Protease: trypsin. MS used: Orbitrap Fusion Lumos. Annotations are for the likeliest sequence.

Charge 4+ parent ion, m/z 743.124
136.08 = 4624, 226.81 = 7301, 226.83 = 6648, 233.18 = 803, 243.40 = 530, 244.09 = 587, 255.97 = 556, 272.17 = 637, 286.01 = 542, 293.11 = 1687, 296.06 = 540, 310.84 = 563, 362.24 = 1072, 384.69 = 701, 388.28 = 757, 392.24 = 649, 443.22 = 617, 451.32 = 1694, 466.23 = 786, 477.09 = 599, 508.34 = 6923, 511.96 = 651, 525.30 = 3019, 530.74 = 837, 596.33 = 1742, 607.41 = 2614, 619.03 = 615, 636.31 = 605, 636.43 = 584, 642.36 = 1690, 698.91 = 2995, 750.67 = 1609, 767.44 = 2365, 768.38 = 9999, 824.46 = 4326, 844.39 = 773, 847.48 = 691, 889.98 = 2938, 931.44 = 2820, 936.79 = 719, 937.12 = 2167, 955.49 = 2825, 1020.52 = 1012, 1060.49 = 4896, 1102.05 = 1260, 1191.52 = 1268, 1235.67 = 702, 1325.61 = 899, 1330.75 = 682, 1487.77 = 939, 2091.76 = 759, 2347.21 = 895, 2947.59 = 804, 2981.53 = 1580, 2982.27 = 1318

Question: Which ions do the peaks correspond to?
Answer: y1 +K[+304.2071] (451.32) | y2 +G (508.34) | y3 +V (607.41) | y8^2+ (642.36) | y9^2+ +L (698.91) | y10^2+ +H (767.44) | y10^3+ (511.96) | y11^2+ +N (824.46) | y12^2+ +M (889.98) | y13^2+ +M (955.49) | b1 +[+304.2071]-G (362.24) | b2 +Y (525.30) | b3 +A (596.33) | b5 +GD (768.38) | b6 +Y (931.44) | b7 +E (1060.49) | b8 +M (1191.52) | b16^3+ (750.67) | internal AGD (244.09) | internal YE (293.11) | imm. Y (136.08)

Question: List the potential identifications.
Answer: [+304.2071]-GYAGDYEMMNHLYRDELVGK[+304.2071] (0.99)

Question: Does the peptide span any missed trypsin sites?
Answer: 1 missed, following R14.

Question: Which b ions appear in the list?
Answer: b1, b2, b3, b5, b6, b7, b8 and b16.

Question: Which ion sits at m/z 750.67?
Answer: Peak at m/z 750.67, assigned b16^3+: the first 16 residues (GYAGDYEMMNHLYRDE), charge 3+.

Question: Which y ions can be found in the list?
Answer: y1, y2, y3, y8, y9, y10, y11, y12 and y13.